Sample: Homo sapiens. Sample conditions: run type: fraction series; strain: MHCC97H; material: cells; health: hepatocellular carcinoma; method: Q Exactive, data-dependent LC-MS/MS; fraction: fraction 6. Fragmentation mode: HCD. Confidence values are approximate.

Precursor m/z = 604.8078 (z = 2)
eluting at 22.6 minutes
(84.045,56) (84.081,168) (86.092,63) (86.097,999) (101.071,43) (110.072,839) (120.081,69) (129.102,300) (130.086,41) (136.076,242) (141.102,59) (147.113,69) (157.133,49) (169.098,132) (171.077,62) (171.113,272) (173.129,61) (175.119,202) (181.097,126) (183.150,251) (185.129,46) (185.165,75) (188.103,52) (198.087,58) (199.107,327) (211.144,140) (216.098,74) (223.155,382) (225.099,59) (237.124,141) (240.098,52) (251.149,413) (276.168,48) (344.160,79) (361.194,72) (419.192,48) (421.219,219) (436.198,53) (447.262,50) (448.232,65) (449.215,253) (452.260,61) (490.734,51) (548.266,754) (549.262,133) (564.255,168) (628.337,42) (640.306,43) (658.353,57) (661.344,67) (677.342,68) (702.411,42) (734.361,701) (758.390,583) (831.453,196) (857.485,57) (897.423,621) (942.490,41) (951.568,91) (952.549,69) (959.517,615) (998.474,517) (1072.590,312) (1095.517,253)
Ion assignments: 86.097 [immonium L/I], 548.266 [y9^2+], 734.361 [y6], 897.423 [y7], 998.474 [y8], 199.107 [PT internal], 171.113 [GL internal], 449.215 [y7^2+], 1095.517 [y9], 183.150 [a2], 136.076 [immonium Y], 175.119 [y1], 564.255 [y4], 211.144 [b2], 181.097 [PT-H2O internal], 677.342 [y5], 84.045 [immonium Q-NH3], 436.198 [y3], 490.734 [y8-H2O^2+], 419.192 [PTYG internal], 276.168 [y2], 101.071 [immonium Q]
Likeliest peptide: IPTYGLQC[Carbamidomethyl]TR
Conf.: very strong, 99%
Mods: carbamidomethylation on C8; Elemental formula: C52H85N15O16S; Calculated mass: 1207.6019 Da; Precursor mass error: -0.7 ppm; Explained intensity: 50%; Cleavages seen: 9 of 9; Protein: Fatty acid synthase (FASN, P49327); Protein's organism: Homo sapiens; Neutral mass: 1207.601 Da